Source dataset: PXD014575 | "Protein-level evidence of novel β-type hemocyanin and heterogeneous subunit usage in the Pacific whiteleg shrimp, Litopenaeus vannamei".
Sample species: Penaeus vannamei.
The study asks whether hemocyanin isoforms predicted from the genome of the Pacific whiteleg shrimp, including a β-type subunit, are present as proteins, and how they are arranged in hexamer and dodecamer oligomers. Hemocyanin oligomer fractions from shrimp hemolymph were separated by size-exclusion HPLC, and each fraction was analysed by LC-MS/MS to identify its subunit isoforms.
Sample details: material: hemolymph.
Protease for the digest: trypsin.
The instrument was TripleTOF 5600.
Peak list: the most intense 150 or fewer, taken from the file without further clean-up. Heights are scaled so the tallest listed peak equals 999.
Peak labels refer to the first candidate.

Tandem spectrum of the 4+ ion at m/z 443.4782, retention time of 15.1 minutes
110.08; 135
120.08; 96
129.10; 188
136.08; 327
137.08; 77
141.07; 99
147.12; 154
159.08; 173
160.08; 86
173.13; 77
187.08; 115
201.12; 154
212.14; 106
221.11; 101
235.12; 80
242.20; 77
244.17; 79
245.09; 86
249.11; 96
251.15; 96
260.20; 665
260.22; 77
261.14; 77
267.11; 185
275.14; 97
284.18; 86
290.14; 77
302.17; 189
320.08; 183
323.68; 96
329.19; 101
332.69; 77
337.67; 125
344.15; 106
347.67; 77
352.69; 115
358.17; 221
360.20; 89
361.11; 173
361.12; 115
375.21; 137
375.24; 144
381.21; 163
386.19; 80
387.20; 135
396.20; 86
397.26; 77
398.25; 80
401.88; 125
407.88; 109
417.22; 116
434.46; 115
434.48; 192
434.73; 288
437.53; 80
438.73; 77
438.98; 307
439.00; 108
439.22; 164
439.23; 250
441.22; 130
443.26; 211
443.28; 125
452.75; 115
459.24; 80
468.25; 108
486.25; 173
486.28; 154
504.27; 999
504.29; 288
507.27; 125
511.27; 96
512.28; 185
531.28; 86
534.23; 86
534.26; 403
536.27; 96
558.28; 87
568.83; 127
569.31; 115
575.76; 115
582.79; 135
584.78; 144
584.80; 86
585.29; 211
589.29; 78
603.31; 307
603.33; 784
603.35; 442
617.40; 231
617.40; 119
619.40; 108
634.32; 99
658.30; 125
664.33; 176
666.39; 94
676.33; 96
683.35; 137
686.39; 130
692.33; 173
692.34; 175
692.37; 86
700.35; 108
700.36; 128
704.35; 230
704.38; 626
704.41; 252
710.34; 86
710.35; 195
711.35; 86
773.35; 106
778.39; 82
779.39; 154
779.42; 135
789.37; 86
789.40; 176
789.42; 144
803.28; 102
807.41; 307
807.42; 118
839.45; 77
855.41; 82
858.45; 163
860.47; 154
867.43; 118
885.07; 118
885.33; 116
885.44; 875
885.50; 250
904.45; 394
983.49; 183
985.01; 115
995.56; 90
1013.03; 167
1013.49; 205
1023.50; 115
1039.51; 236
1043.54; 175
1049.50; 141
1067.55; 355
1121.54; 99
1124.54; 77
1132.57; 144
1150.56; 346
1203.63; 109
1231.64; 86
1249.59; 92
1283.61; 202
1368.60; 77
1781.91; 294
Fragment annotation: y2 = 260.20; y4 = 504.27; y5 = 603.33; y5(2+) = 302.17; y6 = 704.38; y6(2+) = 352.69; y7 = 867.43; y9(2+) = 531.28; b2 = 267.11; b6 = 710.35; b7 = 807.41; b8 = 904.45; b9(2+) = 534.26; b10(2+) = 584.78; b11(2+) = 634.32; y4-18 = 486.25; y9-18 = 1043.54; b6-18 = 692.34; b7-18 = 789.40; b9-18 = 1049.50; b10-18 = 1150.56; precursor-18(4+) = 438.98; precursor-17(4+) = 439.22; imm Y = 136.08; imm Y+i = 137.08
Leading candidate: EHKDSLPPYTVEDLK 99%
PTMs: none
Formula: C79H123N19O27
Calculated mass: 1769.8836 Da
Mass error: +0.1 ppm
Explained intensity: 30%
Bond coverage: 8 of 14
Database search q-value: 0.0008
Neutral mass: 1769.884 Da